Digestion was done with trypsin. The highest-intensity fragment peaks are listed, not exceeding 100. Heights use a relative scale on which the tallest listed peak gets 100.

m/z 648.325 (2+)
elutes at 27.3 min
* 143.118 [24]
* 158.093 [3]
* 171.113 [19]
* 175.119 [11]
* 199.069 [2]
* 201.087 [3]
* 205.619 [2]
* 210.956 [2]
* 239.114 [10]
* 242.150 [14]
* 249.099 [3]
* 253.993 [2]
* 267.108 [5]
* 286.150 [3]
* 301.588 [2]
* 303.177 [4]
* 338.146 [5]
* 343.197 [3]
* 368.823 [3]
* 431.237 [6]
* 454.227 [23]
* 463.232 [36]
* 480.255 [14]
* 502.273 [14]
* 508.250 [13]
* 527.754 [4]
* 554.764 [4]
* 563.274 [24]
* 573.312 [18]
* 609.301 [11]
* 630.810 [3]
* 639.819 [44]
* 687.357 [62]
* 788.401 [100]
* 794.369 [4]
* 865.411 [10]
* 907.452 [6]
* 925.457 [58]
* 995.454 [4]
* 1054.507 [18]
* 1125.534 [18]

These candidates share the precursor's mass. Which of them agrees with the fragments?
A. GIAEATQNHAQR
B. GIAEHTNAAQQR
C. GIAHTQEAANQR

The answer is B, GIAEHTNAAQQR. Matches among the b and y ions: 10 for A, 19 for B and 9 for C.

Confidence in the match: 0.99
Peak identities:
143.12 a2
158.09 y1-NH3
171.11 b2
175.12 y1
201.09 internal AE
239.11 internal HT
242.15 b3
249.10 internal EH-H2O
267.11 internal EH
286.15 y2-NH3
303.18 y2
338.15 internal AEH
431.24 y3
454.23 y8-H2O++
463.23 y8++
480.26 a5
502.27 y4
508.25 b5
527.75 y9++
554.76 y10-NH3++
563.27 y10++
573.31 y5
609.30 b6
639.82 precursor-NH3++
687.36 y6
788.40 y7
794.37 b8
865.41 b9
907.45 y8-H2O
925.46 y8
1054.51 y9
1125.53 y10